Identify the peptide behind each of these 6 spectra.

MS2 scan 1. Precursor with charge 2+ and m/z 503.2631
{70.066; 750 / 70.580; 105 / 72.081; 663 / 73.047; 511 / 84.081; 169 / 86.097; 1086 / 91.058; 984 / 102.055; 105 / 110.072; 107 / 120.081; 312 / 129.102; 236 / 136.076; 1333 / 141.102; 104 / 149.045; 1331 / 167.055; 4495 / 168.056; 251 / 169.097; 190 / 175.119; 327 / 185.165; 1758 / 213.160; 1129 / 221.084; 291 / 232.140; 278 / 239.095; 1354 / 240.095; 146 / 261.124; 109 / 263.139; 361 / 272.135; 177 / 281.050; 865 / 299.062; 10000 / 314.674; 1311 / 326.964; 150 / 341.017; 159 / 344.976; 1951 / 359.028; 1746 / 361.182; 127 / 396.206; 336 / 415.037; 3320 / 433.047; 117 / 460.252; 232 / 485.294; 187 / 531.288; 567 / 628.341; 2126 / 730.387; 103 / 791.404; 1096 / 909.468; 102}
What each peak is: 175.119 -> y1 | 232.140 -> y2 | 361.182 -> y3 | 791.404 -> y7 | 396.206 -> y7^2 | 86.097 -> immonium L/I | 102.055 -> immonium E
Putative peptide: TITIESEGR, probable
Matched intensity: 8%
Bonds covered: 4 of 8

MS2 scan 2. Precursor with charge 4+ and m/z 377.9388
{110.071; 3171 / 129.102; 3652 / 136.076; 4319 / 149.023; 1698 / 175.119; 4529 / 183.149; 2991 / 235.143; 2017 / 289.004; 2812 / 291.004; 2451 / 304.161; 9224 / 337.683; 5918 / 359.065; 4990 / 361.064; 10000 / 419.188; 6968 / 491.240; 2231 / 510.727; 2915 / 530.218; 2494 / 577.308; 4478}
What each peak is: 175.119 -> y1 | 304.161 -> y2 | 419.188 -> y3 | 577.308 -> b5 | 337.683 -> b6^2 | 530.218 -> y4-18 | 110.071 -> immonium H
Putative peptide: KPDHVPISSEDER, probable
Matched intensity: 48%
Bonds covered: 5 of 12

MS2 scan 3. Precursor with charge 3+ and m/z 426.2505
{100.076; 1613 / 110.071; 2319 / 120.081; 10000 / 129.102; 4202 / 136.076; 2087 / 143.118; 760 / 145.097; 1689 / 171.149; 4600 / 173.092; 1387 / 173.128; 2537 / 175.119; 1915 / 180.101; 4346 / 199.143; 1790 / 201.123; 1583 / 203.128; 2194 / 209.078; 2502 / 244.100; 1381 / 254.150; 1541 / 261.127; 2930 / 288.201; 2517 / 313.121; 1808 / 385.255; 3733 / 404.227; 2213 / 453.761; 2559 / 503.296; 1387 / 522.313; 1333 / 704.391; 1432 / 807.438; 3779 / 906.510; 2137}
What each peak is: 175.119 -> y1 | 288.201 -> y2 | 385.255 -> y3 | 522.313 -> y4 | 404.227 -> y7^2 | 906.510 -> y8 | 453.761 -> y8^2 | 503.296 -> y9^2 | 173.092 -> b2 | 254.150 -> b3-18 | 145.097 -> a2 | 110.071 -> immonium H
Putative peptide: ATVVVGDLHPLR, confident
Matched intensity: 33%
Bonds covered: 8 of 11

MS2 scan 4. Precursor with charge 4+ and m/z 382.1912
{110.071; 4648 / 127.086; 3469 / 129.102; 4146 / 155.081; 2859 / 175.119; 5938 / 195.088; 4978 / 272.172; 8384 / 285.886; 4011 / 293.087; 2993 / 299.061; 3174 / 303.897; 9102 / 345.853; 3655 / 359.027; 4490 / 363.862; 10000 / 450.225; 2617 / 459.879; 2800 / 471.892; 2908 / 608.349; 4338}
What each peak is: 175.119 -> y1 | 272.172 -> y2 | 129.102 -> b2^2
Putative peptide: KKGC[Carbamidomethyl]PPDDIENPR, probable
Matched intensity: 22%
Bonds covered: 3 of 12

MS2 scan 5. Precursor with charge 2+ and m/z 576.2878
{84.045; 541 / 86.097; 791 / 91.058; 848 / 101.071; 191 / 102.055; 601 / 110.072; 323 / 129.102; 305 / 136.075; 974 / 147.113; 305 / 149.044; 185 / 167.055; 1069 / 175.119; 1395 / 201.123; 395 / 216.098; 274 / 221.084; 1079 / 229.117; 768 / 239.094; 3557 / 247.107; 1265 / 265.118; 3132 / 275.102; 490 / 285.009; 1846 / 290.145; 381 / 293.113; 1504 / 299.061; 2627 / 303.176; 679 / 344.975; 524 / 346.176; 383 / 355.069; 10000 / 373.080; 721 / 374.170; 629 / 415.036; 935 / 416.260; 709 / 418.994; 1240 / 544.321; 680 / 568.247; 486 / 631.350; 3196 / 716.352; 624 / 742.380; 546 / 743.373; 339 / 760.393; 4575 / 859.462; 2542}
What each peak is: 175.119 -> y1 | 303.176 -> y2 | 416.260 -> y3 | 544.321 -> y4 | 631.350 -> y5 | 760.393 -> y6 | 859.462 -> y7 | 293.113 -> b2 | 742.380 -> y6-18 | 743.373 -> y6-17 | 275.102 -> b2-18 | 374.170 -> b3-18 | 102.055 -> a1 | 265.118 -> a2 | 201.123 -> internal VE-28 | 216.098 -> internal SQ | 229.117 -> internal VE | 84.045 -> immonium E-18 | 86.097 -> immonium L/I | 101.071 -> immonium Q | 136.075 -> immonium Y
Putative peptide: EYVESQLQR, confident
Matched intensity: 47%
Bonds covered: 7 of 8

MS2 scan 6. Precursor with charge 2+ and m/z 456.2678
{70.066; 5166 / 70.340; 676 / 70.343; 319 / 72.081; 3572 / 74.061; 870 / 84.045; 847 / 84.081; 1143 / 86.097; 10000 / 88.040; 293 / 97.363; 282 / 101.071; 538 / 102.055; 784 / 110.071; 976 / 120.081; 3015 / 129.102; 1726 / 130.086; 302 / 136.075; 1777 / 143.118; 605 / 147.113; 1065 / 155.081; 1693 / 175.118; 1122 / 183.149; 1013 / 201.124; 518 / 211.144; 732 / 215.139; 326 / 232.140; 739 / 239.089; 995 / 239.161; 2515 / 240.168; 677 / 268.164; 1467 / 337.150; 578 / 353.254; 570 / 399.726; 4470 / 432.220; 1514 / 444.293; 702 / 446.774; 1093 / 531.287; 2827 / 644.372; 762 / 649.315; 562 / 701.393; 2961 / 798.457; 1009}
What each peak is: 175.118 -> y1 | 232.140 -> y2 | 432.220 -> y4 | 531.287 -> y5 | 644.372 -> y6 | 701.393 -> y7 | 399.726 -> y8^2 | 211.144 -> b2 | 268.164 -> b3 | 183.149 -> a2 | 240.168 -> a3 | 155.081 -> internal PG | 70.066 -> immonium P | 72.081 -> immonium V | 84.045 -> immonium E-18 | 86.097 -> immonium L/I | 102.055 -> immonium E
Putative peptide: LPGIVAEGR, confident
Matched intensity: 64%
Bonds covered: 7 of 8

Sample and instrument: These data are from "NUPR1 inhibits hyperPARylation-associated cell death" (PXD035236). Organism: Homo sapiens. Digestion was done with trypsin. Instrument used: Q Exactive Plus. Fragmentation used: HCD.